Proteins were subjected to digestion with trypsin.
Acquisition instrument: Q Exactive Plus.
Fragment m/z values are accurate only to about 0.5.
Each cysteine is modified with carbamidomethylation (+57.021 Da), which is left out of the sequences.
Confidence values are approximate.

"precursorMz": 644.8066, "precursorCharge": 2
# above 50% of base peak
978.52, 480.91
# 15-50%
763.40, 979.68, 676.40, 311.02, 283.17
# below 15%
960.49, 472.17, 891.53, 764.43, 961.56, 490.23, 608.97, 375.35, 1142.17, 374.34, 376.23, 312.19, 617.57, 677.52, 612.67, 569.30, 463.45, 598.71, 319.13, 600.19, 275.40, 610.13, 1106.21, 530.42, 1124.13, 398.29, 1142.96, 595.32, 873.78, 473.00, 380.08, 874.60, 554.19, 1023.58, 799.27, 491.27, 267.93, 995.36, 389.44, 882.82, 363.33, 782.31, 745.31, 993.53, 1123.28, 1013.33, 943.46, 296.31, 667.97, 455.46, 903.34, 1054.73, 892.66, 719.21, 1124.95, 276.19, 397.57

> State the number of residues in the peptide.
11 residues long.

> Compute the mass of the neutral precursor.
The neutral mass is 1287.599 Da, from (m/z − 1.00728) × 2.

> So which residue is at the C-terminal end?
The residue is lysine (K).

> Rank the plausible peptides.
1) FYSQSGETLEK	0.99

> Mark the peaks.
- a2, 283.17
- b2, 311.02
- b3-H2O, 380.08
- y3, 389.44
- b3, 398.29
- y4-H2O, 472.17
- y4-H2O iso1, 473.00
- y9-H2O^2, 480.91
- y4, 490.23
- y4 iso1, 491.27
- b5-H2O, 595.32
- y6, 676.40
- y6 iso1, 677.52
- y7-H2O, 745.31
- y7, 763.40
- y7 iso1, 764.43
- b7-NH3, 782.31
- b7, 799.27
- y8, 891.53
- y8 iso1, 892.66
- y9-H2O, 960.49
- y9, 978.52
- y9 iso1, 979.68
- b9-H2O, 995.36
- b9, 1013.33

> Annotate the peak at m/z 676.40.
Peak m/z 676.40 -> y6: the last 6 residues (GETLEK), charge 1+.